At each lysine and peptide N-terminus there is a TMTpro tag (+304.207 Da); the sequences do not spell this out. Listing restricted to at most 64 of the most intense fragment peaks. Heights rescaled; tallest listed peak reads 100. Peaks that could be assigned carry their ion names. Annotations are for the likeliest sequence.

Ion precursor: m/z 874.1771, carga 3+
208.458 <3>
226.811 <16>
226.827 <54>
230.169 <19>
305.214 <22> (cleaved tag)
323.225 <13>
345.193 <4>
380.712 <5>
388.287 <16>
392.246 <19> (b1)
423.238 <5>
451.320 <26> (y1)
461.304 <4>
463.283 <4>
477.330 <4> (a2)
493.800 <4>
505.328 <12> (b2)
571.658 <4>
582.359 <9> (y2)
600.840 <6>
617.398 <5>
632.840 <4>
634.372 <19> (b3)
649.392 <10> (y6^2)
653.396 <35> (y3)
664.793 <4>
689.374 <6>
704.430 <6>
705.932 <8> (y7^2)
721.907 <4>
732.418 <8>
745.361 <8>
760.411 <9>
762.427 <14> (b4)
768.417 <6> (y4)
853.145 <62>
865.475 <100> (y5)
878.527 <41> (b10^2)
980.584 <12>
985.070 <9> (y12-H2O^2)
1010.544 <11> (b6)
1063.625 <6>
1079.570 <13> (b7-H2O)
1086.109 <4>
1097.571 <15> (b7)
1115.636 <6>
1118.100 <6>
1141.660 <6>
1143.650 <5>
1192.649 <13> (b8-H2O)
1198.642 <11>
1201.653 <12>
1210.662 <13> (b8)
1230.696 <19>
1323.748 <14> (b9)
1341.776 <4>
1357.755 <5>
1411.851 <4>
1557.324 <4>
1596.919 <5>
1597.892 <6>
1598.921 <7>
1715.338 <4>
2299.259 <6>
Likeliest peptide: SIEQTFSIIKPN(+0.98)AMK (prob. 99%)
Modifications: deamidation on N12
Molecular formula: C100[13C]21H201N21[15N]6O33S
Monoisotopic mass: 2619.5127 Da
Protein's organism: Bdellovibrio bacteriovorus

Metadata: Protease for the digest: trypsin. The instrument used was Orbitrap Fusion Lumos.